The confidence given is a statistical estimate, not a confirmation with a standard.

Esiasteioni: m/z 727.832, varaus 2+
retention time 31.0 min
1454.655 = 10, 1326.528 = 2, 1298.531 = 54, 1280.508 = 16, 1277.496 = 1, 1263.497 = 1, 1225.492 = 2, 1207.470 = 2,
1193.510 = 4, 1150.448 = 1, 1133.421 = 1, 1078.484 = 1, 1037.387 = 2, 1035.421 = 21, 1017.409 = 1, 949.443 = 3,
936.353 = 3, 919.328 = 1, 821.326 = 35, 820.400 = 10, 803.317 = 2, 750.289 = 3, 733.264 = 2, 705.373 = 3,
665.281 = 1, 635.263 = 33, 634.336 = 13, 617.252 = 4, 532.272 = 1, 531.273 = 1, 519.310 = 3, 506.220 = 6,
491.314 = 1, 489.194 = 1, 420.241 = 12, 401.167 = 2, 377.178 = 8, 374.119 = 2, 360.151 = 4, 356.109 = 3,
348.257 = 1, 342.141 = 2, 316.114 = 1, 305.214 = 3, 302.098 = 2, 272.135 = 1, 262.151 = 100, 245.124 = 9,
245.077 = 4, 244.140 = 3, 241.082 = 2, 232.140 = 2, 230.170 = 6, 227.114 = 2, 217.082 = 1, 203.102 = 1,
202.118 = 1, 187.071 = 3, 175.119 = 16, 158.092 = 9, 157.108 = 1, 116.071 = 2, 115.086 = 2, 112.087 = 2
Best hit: (tmtpro)-DVDADEEDSR (prob. 0.99)
Calculated mass: 1453.6493 Da | Intensity explained: 76% | Organism: Mus musculus | Precursor neutral mass: 1453.649 Da
Ion assignments:
  112.09 immonium R-NH3
  157.11 y(1)-H2O+
  158.09 y(1)-NH3+
  175.12 y(1)+
  187.07 internal DA
  217.08 internal DE-CO
  244.14 y(2)-H2O+
  245.08 internal DE
  245.12 y(2)-NH3+
  262.15 y(2)+
  302.10 internal DAD
  305.21 cleaved tag
  316.11 internal ADE
  356.11 internal DEE-H2O
  360.15 y(3)-NH3+
  374.12 internal DEE
  377.18 y(3)+
  401.17 internal VDAD
  420.24 b(1)+
  489.19 y(4)-NH3+
  491.31 a(2)+
  506.22 y(4)+
  519.31 b(2)+
  617.25 y(5)-H2O+
  634.34 b(3)+
  635.26 y(5)+
  705.37 b(4)+
  733.26 y(6)-NH3+
  750.29 y(6)+
  803.32 y(7)-H2O+
  820.40 b(5)+
  821.33 y(7)+
  919.33 y(8)-NH3+
  936.35 y(8)+
  949.44 b(6)+
  1017.41 y(9)-H2O+
  1035.42 y(9)+
  1078.48 b(7)+
  1193.51 b(8)+
  1454.66 parent+

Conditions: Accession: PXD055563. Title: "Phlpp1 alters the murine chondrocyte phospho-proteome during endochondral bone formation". Species of origin: Mus musculus. The sample: material: chondrocytes; extract: total protein (unenriched); fraction: 07. Proteins were digested with trypsin. MS used: Orbitrap Fusion Lumos.